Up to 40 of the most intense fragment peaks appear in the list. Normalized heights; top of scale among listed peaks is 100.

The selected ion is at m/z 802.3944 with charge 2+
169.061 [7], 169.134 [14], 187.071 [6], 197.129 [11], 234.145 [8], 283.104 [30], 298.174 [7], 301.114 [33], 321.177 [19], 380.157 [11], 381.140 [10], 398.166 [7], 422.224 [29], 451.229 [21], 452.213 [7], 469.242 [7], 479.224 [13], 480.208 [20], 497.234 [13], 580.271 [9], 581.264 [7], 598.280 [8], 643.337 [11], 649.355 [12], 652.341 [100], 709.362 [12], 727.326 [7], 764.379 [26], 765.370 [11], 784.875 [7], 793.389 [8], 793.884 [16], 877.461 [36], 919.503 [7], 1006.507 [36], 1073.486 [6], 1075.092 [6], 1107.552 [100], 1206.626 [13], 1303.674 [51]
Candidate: EGNPVTELDNITSSK - 99%
Molecular formula: C66H110N18O28
Intensity explained: 90%
Cleavages seen: 11 of 14
Observed mass: 1602.774 Da
Residues whose order the peaks leave open: E1-G2, N10-I11, S14-K15
Matched peaks:
* 169.061 = b2-H2O
* 169.134 = PV-CO internal
* 187.071 = b2
* 197.129 = PV internal
* 234.145 = y2
* 283.104 = b3-H2O
* 298.174 = PVT internal
* 301.114 = b3
* 321.177 = y3
* 380.157 = b4-H2O
* 381.140 = b4-NH3
* 398.166 = b4
* 422.224 = y4
* 469.242 = a5
* 479.224 = b5-H2O
* 480.208 = b5-NH3
* 497.234 = b5
* 580.271 = b6-H2O
* 598.280 = b6
* 643.337 = y12-H2O²⁺
* 649.355 = y6
* 652.341 = y12²⁺
* 709.362 = y13²⁺
* 727.326 = b7
* 764.379 = y7
* 793.389 = p-H2O²⁺
* 793.884 = p-NH3²⁺
* 877.461 = y8
* 1006.507 = y9
* 1107.552 = y10
* 1206.626 = y11
* 1303.674 = y12

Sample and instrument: Sample conditions: run type: standard. The spectra were recorded with HCD fragmentation. Origin: chemical peptide synthesis.